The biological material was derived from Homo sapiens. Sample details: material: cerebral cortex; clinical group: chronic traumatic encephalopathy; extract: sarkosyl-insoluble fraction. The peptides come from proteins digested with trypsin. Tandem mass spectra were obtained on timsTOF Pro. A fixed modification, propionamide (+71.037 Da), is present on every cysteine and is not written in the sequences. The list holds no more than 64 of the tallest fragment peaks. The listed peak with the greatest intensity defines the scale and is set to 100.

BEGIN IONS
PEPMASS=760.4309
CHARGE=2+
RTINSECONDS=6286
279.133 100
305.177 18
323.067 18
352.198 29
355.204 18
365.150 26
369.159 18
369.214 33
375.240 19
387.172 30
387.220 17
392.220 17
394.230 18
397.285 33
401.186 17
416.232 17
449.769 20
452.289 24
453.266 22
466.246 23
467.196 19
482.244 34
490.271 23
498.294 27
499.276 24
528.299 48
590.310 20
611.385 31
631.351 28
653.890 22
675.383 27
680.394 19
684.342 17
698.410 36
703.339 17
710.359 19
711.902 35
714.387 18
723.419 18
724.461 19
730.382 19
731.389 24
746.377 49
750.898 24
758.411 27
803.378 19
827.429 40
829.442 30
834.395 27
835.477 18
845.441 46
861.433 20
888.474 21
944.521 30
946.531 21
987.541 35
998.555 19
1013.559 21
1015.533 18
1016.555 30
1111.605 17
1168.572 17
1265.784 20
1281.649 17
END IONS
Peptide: SVMSIIDVVAILPY (50%) or SVMSLIDVVAILPY (50%)
Observed mass: 1518.847 Da
Explained peaks under the best match: 279.133 y(2), 746.377 b(7), 845.441 b(8), 827.429 b(8)-H2O, 397.285 int. VAIL, 387.172 b(4)-H2O, 944.521 b(9), 631.351 b(6), 1015.533 b(10), 392.220 y(3)